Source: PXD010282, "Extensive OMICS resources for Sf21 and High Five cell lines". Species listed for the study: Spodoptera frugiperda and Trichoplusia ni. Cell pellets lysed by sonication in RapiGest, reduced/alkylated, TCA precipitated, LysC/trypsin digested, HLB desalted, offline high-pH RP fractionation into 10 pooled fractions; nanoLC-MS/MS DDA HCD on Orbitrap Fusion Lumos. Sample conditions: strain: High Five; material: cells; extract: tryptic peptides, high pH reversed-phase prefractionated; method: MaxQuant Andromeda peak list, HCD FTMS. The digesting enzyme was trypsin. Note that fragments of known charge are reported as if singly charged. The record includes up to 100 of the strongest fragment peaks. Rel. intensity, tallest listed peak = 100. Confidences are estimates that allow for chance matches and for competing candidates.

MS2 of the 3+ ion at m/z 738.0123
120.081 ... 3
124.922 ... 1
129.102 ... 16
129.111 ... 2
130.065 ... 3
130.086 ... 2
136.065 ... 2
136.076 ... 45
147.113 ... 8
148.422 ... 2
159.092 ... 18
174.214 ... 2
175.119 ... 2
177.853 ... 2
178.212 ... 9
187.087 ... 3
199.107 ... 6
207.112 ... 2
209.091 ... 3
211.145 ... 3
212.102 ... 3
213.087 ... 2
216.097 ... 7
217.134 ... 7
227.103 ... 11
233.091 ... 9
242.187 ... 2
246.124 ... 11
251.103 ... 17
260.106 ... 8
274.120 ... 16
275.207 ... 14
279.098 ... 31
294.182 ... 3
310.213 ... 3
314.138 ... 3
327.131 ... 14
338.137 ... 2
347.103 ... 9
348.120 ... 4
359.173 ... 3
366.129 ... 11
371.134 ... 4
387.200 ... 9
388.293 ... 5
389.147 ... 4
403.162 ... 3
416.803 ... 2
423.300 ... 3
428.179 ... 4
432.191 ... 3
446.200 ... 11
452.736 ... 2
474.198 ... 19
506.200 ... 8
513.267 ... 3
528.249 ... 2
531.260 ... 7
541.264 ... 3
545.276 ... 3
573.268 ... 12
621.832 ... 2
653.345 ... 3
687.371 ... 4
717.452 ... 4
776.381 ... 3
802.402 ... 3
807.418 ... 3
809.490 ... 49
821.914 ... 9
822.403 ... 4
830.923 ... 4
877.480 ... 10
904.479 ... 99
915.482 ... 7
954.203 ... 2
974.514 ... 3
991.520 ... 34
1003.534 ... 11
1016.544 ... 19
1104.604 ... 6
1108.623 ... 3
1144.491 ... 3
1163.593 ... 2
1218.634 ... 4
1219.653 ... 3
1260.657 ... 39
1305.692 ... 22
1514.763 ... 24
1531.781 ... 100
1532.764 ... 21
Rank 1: YDSWEPESNLNC(+57.02)SELIKK
Match confidence: 99%
Molecular formula: C96H146N24O34S
Calculated mass: 2211.0154 Da
Intensity explained: 50%
Backbone bonds with an ion: 13 of 17
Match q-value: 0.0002
Source protein: Chromobox protein homolog 5-like (LOC113495730, A0A7E5VQ38)
Position in protein: 212-229
Species: Trichoplusia ni
Neutral mass: 2211.015 Da
Residues whose order the peaks leave open: Y1-D2, P6-E7, S13-L15
Ion assignments: 129.102 is y1-H2O | 130.086 is y1-NH3 | 136.076 is imm(Y) | 147.113 is y1 | 159.092 is imm(W) | 199.107 is int EP-CO | 209.091 is int EP-H2O | 227.103 is int EP | 242.187 is int IK | 246.124 is int SW-CO | 251.103 is a2 | 274.120 is int SW | 275.207 is y2 | 279.098 is b2 | 338.137 is a3 | 348.120 is b3-H2O | 366.129 is b3 | 371.134 is int DSW-H2O | 388.293 is y3 | 389.147 is int DSW | 403.162 is int SWE | 428.179 is int PESN | 541.264 is int PESNL | 653.345 is y11^2 | 717.452 is y6 | 821.914 is y14-H2O^2 | 822.403 is y14-NH3^2 | 830.923 is y14^2 | 877.480 is y7 | 974.514 is y8-NH3 | 991.520 is y8 | 1104.604 is y9 | 1218.634 is y10 | 1305.692 is y11 | 1514.763 is y13-NH3 | 1531.781 is y13